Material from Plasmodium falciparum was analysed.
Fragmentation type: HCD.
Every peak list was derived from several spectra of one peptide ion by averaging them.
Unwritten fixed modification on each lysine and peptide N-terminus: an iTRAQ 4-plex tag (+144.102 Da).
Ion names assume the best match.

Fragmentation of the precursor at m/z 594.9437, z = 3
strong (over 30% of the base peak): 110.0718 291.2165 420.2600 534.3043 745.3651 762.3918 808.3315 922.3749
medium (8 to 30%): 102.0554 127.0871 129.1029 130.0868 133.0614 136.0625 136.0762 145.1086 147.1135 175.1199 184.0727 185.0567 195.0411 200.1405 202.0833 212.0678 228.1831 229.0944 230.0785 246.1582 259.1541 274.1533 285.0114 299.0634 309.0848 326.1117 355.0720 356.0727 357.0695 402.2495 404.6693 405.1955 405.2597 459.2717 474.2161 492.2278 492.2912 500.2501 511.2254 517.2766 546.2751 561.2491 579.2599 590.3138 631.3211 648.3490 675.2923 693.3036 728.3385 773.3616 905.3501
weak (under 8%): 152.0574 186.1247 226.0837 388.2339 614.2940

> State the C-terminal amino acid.
It is lysine (K).

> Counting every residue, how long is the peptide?
The peptide is 13 residues long.

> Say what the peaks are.
291.2165 y1
420.2600 y2
534.3043 y3
648.3490 y4
762.3918 y5
274.1533 b1
405.1955 b2
492.2278 b3
579.2599 b4
693.3036 b5
808.3315 b6
922.3749 b7
402.2495 y2-H2O
517.2766 y3-NH3
631.3211 y4-NH3
745.3651 y5-NH3
474.2161 b3-H2O
561.2491 b4-H2O
675.2923 b5-H2O
905.3501 b7-NH3
246.1582 a1
184.0727 internal SN-H2O
202.0833 internal SN
229.0944 internal NN
230.0785 internal ND
102.0554 imm. E
145.1086 whole tag

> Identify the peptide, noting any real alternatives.
EMSSNDNVNNNEK (99%)

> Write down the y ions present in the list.
y1, y2, y3, y4 and y5.

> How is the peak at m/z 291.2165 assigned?
Peak m/z 291.2165 -> y1: the last residue (K), charge 1+.

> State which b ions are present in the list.
b1, b2, b3, b4, b5, b6 and b7.